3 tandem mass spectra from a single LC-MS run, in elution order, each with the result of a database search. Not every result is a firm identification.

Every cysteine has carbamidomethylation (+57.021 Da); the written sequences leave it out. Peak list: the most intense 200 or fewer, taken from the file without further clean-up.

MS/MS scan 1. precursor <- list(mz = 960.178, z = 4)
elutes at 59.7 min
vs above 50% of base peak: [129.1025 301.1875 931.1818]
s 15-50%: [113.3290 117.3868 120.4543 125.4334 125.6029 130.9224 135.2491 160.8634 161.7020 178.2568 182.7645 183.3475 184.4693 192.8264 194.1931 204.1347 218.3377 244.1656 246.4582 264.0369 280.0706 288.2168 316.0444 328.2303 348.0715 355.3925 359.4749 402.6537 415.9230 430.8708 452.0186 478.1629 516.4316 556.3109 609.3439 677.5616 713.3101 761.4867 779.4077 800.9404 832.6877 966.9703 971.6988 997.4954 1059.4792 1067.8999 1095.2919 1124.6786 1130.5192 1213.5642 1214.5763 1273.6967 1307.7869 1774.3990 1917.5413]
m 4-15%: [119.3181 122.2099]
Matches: {"AKPAAQSEEETATS[Phospho]PAASPTPQSAERS[Phospho]PSQEPSAPGK": "speculative, 20%", "AKPAAQSEEETATS[Phospho]PAASPT[Phospho]PQSAERSPSQEPSAPGK": "speculative, 10%", "AKPAAQS[Phospho]EEETATSPAASPTPQSAERS[Phospho]PSQEPSAPGK": "speculative, 10%"}
The peaks do not settle the modification site.
Ions assigned (best match): 301.1875: y3, 129.1025: y1-H2O, 966.9703: y19-H3PO4++, 1213.5642: b12, 1059.4792: y20++, 997.4954: y10, 1214.5763: b12 iso1, 1130.5192: y22++, 556.3109: y6, 204.1347: y2

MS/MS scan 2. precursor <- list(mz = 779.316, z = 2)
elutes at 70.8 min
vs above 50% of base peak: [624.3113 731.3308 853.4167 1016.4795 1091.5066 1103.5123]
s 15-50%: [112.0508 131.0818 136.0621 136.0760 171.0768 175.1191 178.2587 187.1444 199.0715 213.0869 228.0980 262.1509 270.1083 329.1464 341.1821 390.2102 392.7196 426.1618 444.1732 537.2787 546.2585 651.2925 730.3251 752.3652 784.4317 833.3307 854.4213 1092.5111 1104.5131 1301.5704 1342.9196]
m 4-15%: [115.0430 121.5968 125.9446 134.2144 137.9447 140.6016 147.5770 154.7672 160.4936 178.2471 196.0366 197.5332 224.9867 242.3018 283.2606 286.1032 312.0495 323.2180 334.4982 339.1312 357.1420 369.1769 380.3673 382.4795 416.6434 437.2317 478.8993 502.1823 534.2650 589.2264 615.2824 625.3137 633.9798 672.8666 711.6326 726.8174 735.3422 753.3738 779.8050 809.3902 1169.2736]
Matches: {"SAS[Phospho]ESYTQSFQSR": "good, 95%"}
Mods: phosphorylation on S3
Ions assigned: 853.4167: y7, 624.3113: y5, 1103.5123: y9, 1016.4795: y8, 752.3652: y6, 651.2925: y11-H3PO4++, 537.2787: y4, 175.1191: y1, 228.0980: b3-H3PO4, 730.3251: precursor-H3PO4++, 131.0818: a2, 390.2102: y3, 262.1509: y2, 136.0760: Y immonium, 854.4213: y7 iso1, 1104.5131: y9 iso1, 444.1732: b5-H3PO4, 1301.5704: y11-H3PO4, 735.3422: y6-NH3, 357.1420: b4-H3PO4, 753.3738: y6 iso1, 625.3137: y5 iso1

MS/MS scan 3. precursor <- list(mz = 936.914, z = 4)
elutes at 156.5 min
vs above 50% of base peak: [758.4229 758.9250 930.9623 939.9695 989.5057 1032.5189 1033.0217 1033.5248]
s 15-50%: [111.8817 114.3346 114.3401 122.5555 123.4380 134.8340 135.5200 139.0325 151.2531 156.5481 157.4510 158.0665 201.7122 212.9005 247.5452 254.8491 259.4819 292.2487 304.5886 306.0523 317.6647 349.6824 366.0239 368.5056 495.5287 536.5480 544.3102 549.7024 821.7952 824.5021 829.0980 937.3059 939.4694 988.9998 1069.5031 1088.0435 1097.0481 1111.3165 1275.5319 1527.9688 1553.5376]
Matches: {"RGS[Phospho]DAS[Phospho]DFDISEIQSVCSDVETVPQTHRPVPR": "tentative, 55%"}
Ions assigned: 1033.0217: y18++ iso1, 1032.5189: y18++, 758.4229: y13++, 989.5057: y17++ iso1, 1033.5248: y18++ iso2, 930.9623: y16-NH3++, 758.9250: y13++ iso1, 1111.3165: b9, 939.4694: y16++, 1088.0435: y19-NH3++, 988.9998: y17++, 544.3102: y9++

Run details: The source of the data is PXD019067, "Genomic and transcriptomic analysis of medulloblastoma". The sample comes from Mus musculus. Primary cerebellar neural progenitor cells, trypsin digestion, phosphopeptide analysis; nano-LC (EASY-nLC 1200, PepMap C18, 260 min gradient) on Orbitrap Fusion Lumos, data-dependent HCD MS/MS, label-free; PEAKS Studio 8.5. Sample details: material: cerebellar neural progenitor cells (primary culture); extract: phosphopeptides. Enzyme used for proteolysis: trypsin.